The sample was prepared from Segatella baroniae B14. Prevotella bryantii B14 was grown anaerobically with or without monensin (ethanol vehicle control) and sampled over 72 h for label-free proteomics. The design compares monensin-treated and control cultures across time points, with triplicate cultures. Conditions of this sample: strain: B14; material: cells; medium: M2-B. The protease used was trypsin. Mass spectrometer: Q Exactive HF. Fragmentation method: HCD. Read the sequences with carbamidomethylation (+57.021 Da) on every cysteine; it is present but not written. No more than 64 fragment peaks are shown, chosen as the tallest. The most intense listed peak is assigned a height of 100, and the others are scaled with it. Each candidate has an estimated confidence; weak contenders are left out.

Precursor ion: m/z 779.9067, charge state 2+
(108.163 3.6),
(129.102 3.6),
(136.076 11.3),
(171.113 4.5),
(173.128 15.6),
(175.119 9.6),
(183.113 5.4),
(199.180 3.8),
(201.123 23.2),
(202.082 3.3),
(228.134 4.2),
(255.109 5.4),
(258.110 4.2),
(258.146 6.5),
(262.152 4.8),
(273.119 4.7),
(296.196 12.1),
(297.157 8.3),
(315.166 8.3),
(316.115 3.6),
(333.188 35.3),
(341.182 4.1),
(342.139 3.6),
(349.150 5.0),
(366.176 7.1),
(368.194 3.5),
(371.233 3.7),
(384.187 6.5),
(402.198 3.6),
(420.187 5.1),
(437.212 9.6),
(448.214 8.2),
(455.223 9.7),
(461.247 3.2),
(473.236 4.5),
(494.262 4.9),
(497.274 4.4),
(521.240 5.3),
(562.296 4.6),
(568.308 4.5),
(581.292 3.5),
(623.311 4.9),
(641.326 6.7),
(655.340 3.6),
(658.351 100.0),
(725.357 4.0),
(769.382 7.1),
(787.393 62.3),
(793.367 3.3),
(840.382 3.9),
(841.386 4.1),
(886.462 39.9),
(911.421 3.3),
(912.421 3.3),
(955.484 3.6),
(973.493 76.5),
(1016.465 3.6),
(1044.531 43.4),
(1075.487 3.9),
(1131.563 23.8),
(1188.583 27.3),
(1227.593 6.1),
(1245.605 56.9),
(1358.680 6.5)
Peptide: LSLGGSASVEPLDASR
Estimated confidence: secure
Modifications: none
Formula: C65H111N19O25
Monoisotopic mass: 1557.7999 Da
Matched intensity: 80%
Backbone bonds with an ion: 13 of 15
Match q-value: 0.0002
Neutral mass: 1557.799 Da
Interpreted peaks:
y6	658.351
y9	973.493
y7	787.393
y13	1245.605
y10	1044.531
y8	886.462
y3	333.188
y12	1188.583
y11	1131.563
b2	201.123
a2	173.128
b3-H2O	296.196
y1	175.119
internal SLGG	315.166
y4	448.214
y7-H2O	769.382
y6-NH3	641.326
internal SLG	258.146
y14	1358.680
y13-H2O	1227.593
b2-H2O	183.113
y13^2	623.311
y2	262.152
internal GGSA	273.119
b7-H2O	568.308
internal LG	171.113
b6-H2O	497.274
internal LGG	228.134
b8-H2O	655.340
y9-H2O	955.484
internal GGS	202.082
Likely co-fragmented peptide: KNYDNVTPTEVYADYTGASAR, charge 3, m/z 779.03; its peaks: y5 461.247, y6 562.296, y7 725.357, y8 840.382, y9 911.421